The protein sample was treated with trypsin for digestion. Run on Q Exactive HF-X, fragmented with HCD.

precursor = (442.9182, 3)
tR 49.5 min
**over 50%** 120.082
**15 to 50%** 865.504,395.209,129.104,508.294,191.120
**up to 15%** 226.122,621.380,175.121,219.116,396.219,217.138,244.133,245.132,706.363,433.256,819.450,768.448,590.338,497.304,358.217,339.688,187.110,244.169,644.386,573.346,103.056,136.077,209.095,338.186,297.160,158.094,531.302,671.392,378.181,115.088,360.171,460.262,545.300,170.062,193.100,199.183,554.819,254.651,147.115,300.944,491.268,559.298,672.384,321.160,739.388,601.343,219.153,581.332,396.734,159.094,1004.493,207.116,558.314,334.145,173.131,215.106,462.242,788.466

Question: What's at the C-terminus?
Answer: Arginine, symbol R.

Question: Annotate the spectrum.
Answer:
* 175.12 = y1 +R
* 338.19 = y2 +Y
* 395.21 = y3 +G
* 508.29 = y4 +L
* 254.65 = y4++
* 621.38 = y5 +L
* 768.45 = y6 +F
* 865.50 = y7 +P
* 433.26 = y7++
* 497.30 = y8++ +K
* 554.82 = y9++ +D
* 590.34 = y10++ +A
* 219.12 = b2 +FA
* 334.15 = b3 +D
* 462.24 = b4 +K
* 559.30 = b5 +P
* 706.36 = b6 +F
* 819.45 = b7 +L
* 158.09 = y1-NH3
* 321.16 = y2-NH3
* 378.18 = y3-NH3
* 491.27 = y4-NH3
* 581.33 = y10-H2O++
* 191.12 = a2
* 531.30 = a5
* 217.14 = PF-CO internal
* 244.13 = DK internal
* 245.13 = PF internal
* 358.22 = PFL internal
* 120.08 = immonium F
* 136.08 = immonium Y

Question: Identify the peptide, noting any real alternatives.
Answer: {"FADKPFLLGYR": "very strong, 99%"}